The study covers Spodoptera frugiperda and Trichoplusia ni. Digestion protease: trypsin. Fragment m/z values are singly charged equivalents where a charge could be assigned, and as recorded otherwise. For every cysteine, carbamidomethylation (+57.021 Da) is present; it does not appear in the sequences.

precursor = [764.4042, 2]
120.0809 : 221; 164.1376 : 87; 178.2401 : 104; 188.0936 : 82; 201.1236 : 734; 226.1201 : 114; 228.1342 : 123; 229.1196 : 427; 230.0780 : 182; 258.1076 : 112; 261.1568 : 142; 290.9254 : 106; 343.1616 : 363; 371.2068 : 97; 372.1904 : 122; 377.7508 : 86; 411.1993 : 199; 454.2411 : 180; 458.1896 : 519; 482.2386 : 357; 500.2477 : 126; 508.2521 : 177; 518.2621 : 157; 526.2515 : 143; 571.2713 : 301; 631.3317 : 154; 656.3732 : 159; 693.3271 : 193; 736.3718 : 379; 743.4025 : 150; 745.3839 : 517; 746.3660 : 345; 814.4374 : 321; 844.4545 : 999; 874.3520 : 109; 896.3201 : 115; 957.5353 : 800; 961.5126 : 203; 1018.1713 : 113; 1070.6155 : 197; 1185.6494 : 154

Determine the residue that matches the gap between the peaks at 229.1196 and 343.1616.
The gap is 114.0420, which matches asparagine (N), residue mass 114.0429.

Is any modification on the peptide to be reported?
No.

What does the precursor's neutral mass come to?
First m/z − 1.00728, then × 2: 1526.794 Da.

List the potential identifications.
1. DLNDLIVNIEQNK - 0.99

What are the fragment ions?
261.1568 is y2; 518.2621 is y4; 631.3317 is y5; 745.3839 is y6; 844.4545 is y7; 957.5353 is y8; 1070.6155 is y9; 1185.6494 is y10; 229.1196 is b2; 343.1616 is b3; 458.1896 is b4; 571.2713 is b5; 371.2068 is y3-H2O; 372.1904 is y3-NH3; 500.2477 is y4-H2O; 201.1236 is a2; 228.1342 is int(LN); 230.0780 is int(ND); 258.1076 is int(EQ)

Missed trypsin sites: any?
None were missed.

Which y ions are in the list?
y2, y4, y5, y6, y7, y8, y9 and y10.

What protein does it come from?
Rhythmically expressed gene 2 protein-like (LOC113503717, A0A7E5WLN0, Trichoplusia ni), residues 229 to 241.